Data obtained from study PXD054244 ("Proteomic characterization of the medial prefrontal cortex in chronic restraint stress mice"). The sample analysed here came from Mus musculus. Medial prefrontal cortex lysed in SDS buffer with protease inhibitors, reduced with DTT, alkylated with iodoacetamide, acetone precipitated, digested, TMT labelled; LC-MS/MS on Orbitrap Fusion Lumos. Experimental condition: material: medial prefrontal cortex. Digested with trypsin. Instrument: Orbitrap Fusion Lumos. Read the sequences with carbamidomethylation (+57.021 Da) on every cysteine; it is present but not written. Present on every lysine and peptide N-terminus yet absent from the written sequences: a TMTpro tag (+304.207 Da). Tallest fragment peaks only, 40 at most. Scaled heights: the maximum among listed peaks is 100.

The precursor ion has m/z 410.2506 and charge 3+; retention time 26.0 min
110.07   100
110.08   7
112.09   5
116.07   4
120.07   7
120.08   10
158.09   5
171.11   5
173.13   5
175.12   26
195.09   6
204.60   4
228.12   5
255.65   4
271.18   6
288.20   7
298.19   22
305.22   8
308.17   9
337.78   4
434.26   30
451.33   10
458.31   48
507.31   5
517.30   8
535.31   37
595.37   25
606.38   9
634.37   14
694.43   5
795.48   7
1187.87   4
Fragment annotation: 175.12 y1, 288.20 y2, 458.31 y4, 595.37 y5, 298.19 y5 2+, 795.48 y7, 434.26 b1, 535.31 b2, 634.37 b3, 158.09 y1-NH3, 271.18 y2-NH3, 517.30 b2-H2O, 507.31 a2, 606.38 a3, 171.11 internal GL, 195.09 internal HG, 308.17 internal HGL, 110.07 imm. H, 112.09 imm. R-NH3, 305.22 cleaved tag
Sequence: ETVHGLLR 99%
Modifications: only the fixed ones | Calculated mass: 1227.7260 Da | Explained intensity: 85% | Cleavages seen: 6 of 7 | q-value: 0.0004 | Source protein: Neural cell adhesion molecule L1-like protein (Chl1, P70232) | Position in protein: 836-843 | Measured neutral mass: 1227.730 Da | Residues whose order the peaks leave open: G5-L6